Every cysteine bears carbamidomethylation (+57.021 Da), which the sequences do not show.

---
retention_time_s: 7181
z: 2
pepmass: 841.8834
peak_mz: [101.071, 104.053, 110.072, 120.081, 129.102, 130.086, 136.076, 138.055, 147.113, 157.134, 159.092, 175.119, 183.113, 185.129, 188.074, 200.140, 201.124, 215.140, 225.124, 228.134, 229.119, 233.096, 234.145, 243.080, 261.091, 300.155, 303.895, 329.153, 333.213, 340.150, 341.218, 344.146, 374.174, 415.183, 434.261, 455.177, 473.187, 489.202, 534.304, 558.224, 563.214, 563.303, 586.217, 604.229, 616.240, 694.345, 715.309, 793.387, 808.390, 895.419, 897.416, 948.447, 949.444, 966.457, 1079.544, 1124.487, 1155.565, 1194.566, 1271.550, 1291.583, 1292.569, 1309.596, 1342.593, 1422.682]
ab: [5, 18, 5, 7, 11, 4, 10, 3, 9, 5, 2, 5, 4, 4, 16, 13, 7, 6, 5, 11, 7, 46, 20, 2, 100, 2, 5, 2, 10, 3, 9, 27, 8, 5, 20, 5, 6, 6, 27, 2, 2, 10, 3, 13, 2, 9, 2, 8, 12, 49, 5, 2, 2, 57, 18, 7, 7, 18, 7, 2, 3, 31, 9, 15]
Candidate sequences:
* MEIDDLASNMETVSK [0.70]
* MEIN(deam)DLASNMETVSK [0.20]
More than one peptide fits the precursor and some of the fragments.
Fragment matches (best match): 104.053 is immonium M | 129.102 is y(1)-H2O+ | 130.086 is y(1)-NH3+ | 147.113 is y(1)+ | 157.134 is LA-CO internal | 183.113 is TV-H2O internal | 185.129 is LA internal | 201.124 is TV internal | 229.119 is ID internal | 233.096 is a(2)+ | 234.145 is y(2)+ | 243.080 is b(2)-H2O+ | 261.091 is b(2)+ | 300.155 is DLA internal | 333.213 is y(3)+ | 344.146 is IDD internal | 374.174 is b(3)+ | 415.183 is DDLA internal | 434.261 is y(4)+ | 473.187 is EIDD internal | 489.202 is b(4)+ | 563.303 is y(5)+ | 586.217 is b(5)-H2O+ | 604.229 is b(5)+ | 694.345 is y(6)+ | 808.390 is y(7)+ | 895.419 is y(8)+ | 948.447 is y(9)-H2O+ | 949.444 is y(9)-H2O+ M+1 | 966.457 is y(9)+ | 1079.544 is y(10)+ | 1194.566 is y(11)+ | 1291.583 is y(12)-H2O+ | 1292.569 is y(12)-NH3+ | 1309.596 is y(12)+ | 1422.682 is y(13)+

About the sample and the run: The sample under study is from Homo sapiens. The protease here was trypsin. Fragment ions were generated by HCD.